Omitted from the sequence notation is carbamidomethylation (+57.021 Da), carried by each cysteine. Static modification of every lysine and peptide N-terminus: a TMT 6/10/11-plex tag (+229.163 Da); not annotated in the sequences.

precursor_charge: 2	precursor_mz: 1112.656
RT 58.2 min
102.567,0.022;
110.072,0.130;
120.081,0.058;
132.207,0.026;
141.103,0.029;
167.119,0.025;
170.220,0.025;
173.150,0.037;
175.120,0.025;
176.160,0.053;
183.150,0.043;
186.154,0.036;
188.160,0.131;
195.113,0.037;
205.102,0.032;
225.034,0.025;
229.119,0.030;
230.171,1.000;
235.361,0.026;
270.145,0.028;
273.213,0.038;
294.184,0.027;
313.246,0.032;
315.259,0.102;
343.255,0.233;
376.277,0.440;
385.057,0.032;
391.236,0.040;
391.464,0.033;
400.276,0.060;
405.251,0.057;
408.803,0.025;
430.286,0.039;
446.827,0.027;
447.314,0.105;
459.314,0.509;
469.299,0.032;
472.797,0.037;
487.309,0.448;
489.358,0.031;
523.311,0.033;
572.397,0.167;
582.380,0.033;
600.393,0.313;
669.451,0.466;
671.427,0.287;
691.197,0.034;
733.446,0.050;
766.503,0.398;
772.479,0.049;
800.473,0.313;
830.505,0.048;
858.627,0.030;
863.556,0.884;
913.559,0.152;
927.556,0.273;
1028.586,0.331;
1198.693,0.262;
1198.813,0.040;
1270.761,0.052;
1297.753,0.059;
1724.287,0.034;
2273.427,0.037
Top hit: LGSIAEIDLGVPPPIM(+15.99)K - 99%
Modified residues: oxidation on M16
Explained intensity: 84%
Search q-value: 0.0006
Protein: Serrate RNA effector molecule homolog (Srrt, Q99MR6)
Location: 134-150
Measured neutral mass: 2223.297 Da
Order not fixed by the main ion series: L9-G10, P14-I15
Peak labels:
m/z 167.119: int. PP-CO
m/z 195.113: int. PP
m/z 229.119: int. ID
m/z 230.171: whole tag
m/z 294.184: int. VPP
m/z 315.259: a1
m/z 343.255: b1
m/z 376.277: y1
m/z 391.236: int. VPPP
m/z 400.276: b2
m/z 405.251: int. PPPI
m/z 459.314: a3
m/z 469.299: b3-H2O
m/z 487.309: b3
m/z 523.311: y2
m/z 572.397: a4
m/z 582.380: b4-H2O
m/z 600.393: b4
m/z 669.451: y4-CH4SO
m/z 671.427: b5
m/z 733.446: y4
m/z 766.503: y5-CH4SO
m/z 772.479: a6
m/z 800.473: b6
m/z 830.505: y5
m/z 863.556: y6-CH4SO
m/z 913.559: b7
m/z 927.556: y6
m/z 1028.586: b8
m/z 1198.693: b10
m/z 1297.753: b11

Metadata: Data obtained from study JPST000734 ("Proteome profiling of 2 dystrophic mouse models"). The sample under study is from Mus musculus. Sample conditions: strain: C57BL/6 background; material: tibialis anterior muscle; health: mixed: healthy and Duchenne muscular dystrophy models; time: 80 weeks of age; multiplexed genotypes: wild type, mdx, mdx52 (3 mice each); fraction: IEF fraction 40. Digestion: trypsin. Spectra were acquired by HCD fragmentation; the instrument was Q Exactive.